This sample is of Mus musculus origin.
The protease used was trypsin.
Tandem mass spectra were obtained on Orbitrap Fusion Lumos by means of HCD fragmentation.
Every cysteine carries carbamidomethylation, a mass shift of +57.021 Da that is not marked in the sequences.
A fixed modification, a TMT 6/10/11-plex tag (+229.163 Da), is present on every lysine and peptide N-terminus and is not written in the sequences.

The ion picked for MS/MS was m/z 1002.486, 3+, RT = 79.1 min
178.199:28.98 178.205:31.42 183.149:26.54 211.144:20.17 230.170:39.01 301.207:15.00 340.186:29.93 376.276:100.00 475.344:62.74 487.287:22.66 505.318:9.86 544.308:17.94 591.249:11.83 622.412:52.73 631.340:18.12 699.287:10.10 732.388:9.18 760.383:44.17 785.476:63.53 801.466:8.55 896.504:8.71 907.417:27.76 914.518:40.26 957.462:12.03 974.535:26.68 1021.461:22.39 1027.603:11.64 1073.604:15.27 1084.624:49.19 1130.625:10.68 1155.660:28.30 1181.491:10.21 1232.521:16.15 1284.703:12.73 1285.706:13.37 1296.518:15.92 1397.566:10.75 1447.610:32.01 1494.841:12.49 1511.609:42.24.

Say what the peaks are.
{"y(1)": 376.28, "y(2)": 475.34, "y(3)": 622.41, "y(4)": 785.48, "y(5)": 914.52, "y(6)": 1027.60, "y(7)": 1084.62, "y(8)": 1155.66, "y(9)": 1284.70, "y(11)": 1494.84, "b(1)": 301.21, "b(2)": 487.29, "b(3)": 544.31, "b(4)": 631.34, "b(5)": 760.38, "b(6)": 907.42, "b(7)": 1021.46, "b(8)": 1181.49, "b(9)": 1296.52, "b(10)": 1397.57, "b(11)": 1511.61, "y(5)-H2O": 896.50, "b(7)-CH4SO": 957.46, "b(9)-CH4SO": 1232.52, "b(11)-CH4SO": 1447.61, "a(5)": 732.39, "int. PL-CO": 183.15, "int. PL": 211.14, "int. PLE": 340.19, "tag ion": 230.17, "y(9) isotope": 1285.71}

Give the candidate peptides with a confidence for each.
AWGSEM[Oxidation]NCDTNPLEAGLEYFVK
Probability correct: 99%

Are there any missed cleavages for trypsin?
It has none.

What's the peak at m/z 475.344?
m/z 475.344 is y(2): the last 2 residues (VK), charge 1+.

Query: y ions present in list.
y1, y2, y3, y4, y5, y6, y7, y8, y9 and y11.